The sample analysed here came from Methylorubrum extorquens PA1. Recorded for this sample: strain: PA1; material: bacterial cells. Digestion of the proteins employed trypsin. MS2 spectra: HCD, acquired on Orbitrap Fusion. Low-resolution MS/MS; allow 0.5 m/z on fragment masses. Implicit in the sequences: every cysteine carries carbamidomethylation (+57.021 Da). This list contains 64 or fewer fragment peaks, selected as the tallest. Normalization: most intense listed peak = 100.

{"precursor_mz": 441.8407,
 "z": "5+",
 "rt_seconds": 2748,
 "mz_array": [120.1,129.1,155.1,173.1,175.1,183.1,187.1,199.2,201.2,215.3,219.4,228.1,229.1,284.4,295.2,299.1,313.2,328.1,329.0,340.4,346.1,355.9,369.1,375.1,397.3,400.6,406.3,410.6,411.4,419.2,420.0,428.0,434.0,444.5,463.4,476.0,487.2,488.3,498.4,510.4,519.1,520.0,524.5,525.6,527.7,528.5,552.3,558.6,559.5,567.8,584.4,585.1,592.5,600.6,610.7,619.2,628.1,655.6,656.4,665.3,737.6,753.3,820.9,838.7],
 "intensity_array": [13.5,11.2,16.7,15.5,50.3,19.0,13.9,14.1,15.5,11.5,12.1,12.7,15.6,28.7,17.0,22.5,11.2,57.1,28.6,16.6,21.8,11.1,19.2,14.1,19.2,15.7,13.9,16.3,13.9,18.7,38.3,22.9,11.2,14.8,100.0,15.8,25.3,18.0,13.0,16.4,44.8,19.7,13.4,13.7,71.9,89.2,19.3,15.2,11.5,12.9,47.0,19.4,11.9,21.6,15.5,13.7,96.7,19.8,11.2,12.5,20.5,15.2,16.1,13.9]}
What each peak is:
175.1 y1
201.2 a2
229.1 b2
420.0 b8++
463.4 y7++
527.7 y8++
584.4 y9++
628.1 y10++
737.6 b7
Possible sequences:
- LDARPIATLSLEAQERHER [99%]
PTMs: none
Molecular formula: C93H157N31O31
Theoretical neutral mass: 2204.1662 Da
Error: +0.4 ppm
Share of listed intensity explained: 31%
Bonds covered: 8 of 18
Organism: Methylorubrum extorquens
Observed mass: 2204.167 Da
Residues whose order the peaks leave open: L1-D2, A3-A7, A13-E18